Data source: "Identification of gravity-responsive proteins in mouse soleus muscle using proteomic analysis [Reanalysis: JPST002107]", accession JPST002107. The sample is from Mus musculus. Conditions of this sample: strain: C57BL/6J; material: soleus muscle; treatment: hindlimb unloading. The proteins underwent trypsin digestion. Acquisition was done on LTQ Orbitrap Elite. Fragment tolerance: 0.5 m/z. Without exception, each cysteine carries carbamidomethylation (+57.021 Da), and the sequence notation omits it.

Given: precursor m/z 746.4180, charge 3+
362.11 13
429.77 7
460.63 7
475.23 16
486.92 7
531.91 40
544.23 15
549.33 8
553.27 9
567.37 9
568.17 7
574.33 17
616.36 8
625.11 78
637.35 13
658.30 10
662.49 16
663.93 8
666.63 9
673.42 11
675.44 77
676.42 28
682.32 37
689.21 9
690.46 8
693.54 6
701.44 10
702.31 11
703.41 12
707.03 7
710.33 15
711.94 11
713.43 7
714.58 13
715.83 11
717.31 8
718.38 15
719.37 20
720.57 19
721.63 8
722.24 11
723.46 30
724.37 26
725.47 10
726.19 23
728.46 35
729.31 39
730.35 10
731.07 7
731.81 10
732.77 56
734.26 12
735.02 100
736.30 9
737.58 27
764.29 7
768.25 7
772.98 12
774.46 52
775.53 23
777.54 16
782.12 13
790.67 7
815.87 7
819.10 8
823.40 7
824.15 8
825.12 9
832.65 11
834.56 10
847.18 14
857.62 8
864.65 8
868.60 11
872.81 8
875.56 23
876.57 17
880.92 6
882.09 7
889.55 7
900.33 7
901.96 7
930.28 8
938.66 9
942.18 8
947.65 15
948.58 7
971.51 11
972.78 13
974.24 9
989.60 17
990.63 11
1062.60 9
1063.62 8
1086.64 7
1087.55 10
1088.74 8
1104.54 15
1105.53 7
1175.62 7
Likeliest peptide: PPKIILDGLDADNTVTVIAGSK
ID confidence: 99%
Mods: none
Precursor error: +0.3 ppm
Bonds covered: 15 of 21
From protein: Myosin-binding protein C, slow-type (Mybpc1, A0A571BEN1)
Position in protein: 508-529
Neutral mass: 2236.232 Da
Specificity: one end was not made by the enzyme
Ions assigned: b12++ (625.11), y7 (675.44), b14++ (732.77), y8 (774.46), b10++ (531.91), b13++ (682.32), y7 13C (676.42), y8 13C (775.53), y9 (875.56), y10 (989.60), y6 (574.33), y5 (475.23), b7 (777.54), b6 (662.49), y11 (1104.54), b9 (947.65), y4 (362.11), b15++ (782.12), y10 13C (990.63), b16++ (832.65), y14++ (702.31), b8 (834.56), b18++ (938.66), b11++ (567.37), b10 (1062.60), b19++ (974.24), b5 (549.33), y9-H2O (857.62), y11-H2O (1086.64), y11 13C (1105.53), b17++ (882.09), y15++ (731.07), y12 (1175.62), b9 13C (948.58)